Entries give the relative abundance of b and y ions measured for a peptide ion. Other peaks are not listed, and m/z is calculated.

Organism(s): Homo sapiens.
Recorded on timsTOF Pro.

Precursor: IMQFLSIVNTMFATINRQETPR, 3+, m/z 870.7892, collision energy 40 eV
1183.618=100 <y20++>
839.920=95 <y14++>
989.512=95 <y17++>
991.024=88 <b17++>
945.996=83 <y16++>
1046.570=83 <b9>
1046.054=74 <y18++>
833.459=70 <b7>
373.219=58 <y3>
520.259=58 <b4>
889.454=9 <y15++>

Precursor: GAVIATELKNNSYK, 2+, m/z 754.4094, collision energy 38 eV
753.389=100 <y6>
228.134=97 <b3>
513.303=79 <b6>
1167.600=62 <y10>
341.218=61 <b4>
412.255=47 <b5>
1111.611=47 <b11>
866.473=46 <y7>
1280.684=45 <y11>
995.516=38 <y8>
511.251=35 <y4>
625.294=24 <y5>
1096.563=17 <y9>
755.430=8 <b8>

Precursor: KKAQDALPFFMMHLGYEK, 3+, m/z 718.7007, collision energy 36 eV
373.695=100 <y6++>
651.804=95 <y10++>
328.234=91 <b3>
426.751=91 <b8++>
439.215=90 <y7++>
755.441=83 <b7>
700.331=70 <y11++>
913.934=69 <y15++>
877.424=67 <y7>
773.389=64 <b13++>
746.383=64 <y6>
639.339=62 <b11++>
852.494=62 <b8>
496.240=59 <y4>
1004.495=59 <b17++>
642.357=58 <b6>
858.442=57 <b15++>
571.320=54 <b5>
378.224=53 <b7++>
573.819=53 <b10++>
1008.464=33 <y8>
1013.500=29 <y17++>
1146.631=25 <b10>
999.562=23 <b9>
609.324=17 <y5>
1155.533=14 <y9>

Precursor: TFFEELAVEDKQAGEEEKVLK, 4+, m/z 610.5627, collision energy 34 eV
1022.526=100 <y18++>
767.361=75 <b6>
616.403=62 <y5>
893.483=56 <y16++>
396.192=54 <b3>
836.941=53 <y15++>
687.367=51 <y12++>
801.423=44 <y14++>
931.509=39 <y8>
260.197=36 <y2>
1002.547=35 <y9>
1373.727=35 <y12>
487.360=32 <y4>
751.888=32 <y13++>
525.234=30 <b4>
654.277=27 <b5>
1130.605=26 <y10>
745.445=16 <y6>
874.488=9 <y7>

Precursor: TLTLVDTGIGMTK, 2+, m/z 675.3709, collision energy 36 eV
436.222=100 <y4>
316.187=88 <b3>
429.271=68 <b4>
606.328=59 <y6>
822.403=57 <y8>
921.471=56 <y9>
707.376=34 <y7>
1135.603=22 <y11>

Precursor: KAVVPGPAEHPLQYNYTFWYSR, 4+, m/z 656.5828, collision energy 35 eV
398.276=100 <b4>
720.440=93 <b8>
758.362=79 <y5>
859.410=66 <y6>
611.294=60 <y4>
662.872=57 <b13++>
849.483=51 <b9>
986.542=49 <b10>
1022.473=48 <y7>
552.350=34 <b6>

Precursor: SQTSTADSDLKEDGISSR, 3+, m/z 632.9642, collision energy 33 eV
603.802=100 <y11++>
696.834=85 <y13++>
747.358=82 <y14++>
790.874=74 <y15++>
519.289=72 <y5>
661.315=67 <y12++>
216.098=67 <b2>
891.453=65 <y8>
841.397=64 <y16++>
763.358=63 <y7>
1321.623=60 <y12>
634.315=41 <y6>

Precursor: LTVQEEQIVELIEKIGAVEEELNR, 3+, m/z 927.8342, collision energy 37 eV
629.344=100 <y11++>
1234.648=74 <y21++>
921.004=66 <y16++>
1334.706=64 <y23++>
959.479=63 <y8>
1040.562=63 <b9>
1016.501=55 <y9>
1106.097=54 <y19++>
789.374=38 <y6>
941.494=34 <b8>
828.410=30 <b7>

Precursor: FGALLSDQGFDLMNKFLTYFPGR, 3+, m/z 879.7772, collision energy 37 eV
564.814=100 <y9++>
502.302=87 <b5>
276.134=77 <b3>
903.456=73 <y15++>
1128.620=65 <y9>
389.218=59 <b4>
1068.515=59 <y18++>
476.262=56 <y4>
1245.628=54 <y22++>
892.937=51 <b16++>
639.325=50 <y5>
704.361=48 <b7>
1036.510=46 <b10>
1125.057=42 <y19++>
740.373=39 <y6>
329.193=28 <y3>
1024.999=21 <y17++>
853.457=7 <y7>
874.945=7 <y14++>

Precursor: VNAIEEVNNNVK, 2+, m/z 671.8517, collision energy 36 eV
474.267=100 <y4>
945.464=91 <y8>
398.240=88 <b4>
816.421=76 <y7>
687.378=59 <y6>
588.310=49 <y5>
285.156=41 <b3>
1129.585=38 <y10>
1243.628=27 <y11>
1058.548=23 <y9>

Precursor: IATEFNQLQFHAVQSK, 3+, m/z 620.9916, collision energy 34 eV
532.309=100 <y5>
1185.637=93 <y10>
944.495=74 <y8>
1057.579=63 <y9>
838.923=56 <y14++>
814.415=46 <b14++>
816.436=44 <y7>
669.368=43 <y6>
461.272=36 <y4>
1400.696=30 <b12>
1299.680=24 <y11>

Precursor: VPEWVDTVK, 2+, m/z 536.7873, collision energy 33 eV
747.404=100 <y6>
876.446=92 <y7>
561.324=57 <y5>
197.128=50 <b2>
462.256=42 <y4>
512.250=36 <b4>
347.229=36 <y3>
246.181=32 <y2>
827.393=27 <b7>
326.171=25 <b3>
611.319=20 <b5>
726.346=19 <b6>
973.499=16 <y8>

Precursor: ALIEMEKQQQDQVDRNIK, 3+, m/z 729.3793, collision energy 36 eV
944.963=100 <y15++>
1001.505=95 <y16++>
814.921=94 <y13++>
436.751=83 <y7++>
750.400=83 <y12++>
744.436=70 <y6>
906.949=66 <b15++>
880.441=65 <y14++>
1115.580=63 <y9>
872.495=56 <y7>
686.352=55 <y11++>
427.255=51 <b4>
645.368=46 <y5>
1020.513=40 <b17++>
987.522=18 <y8>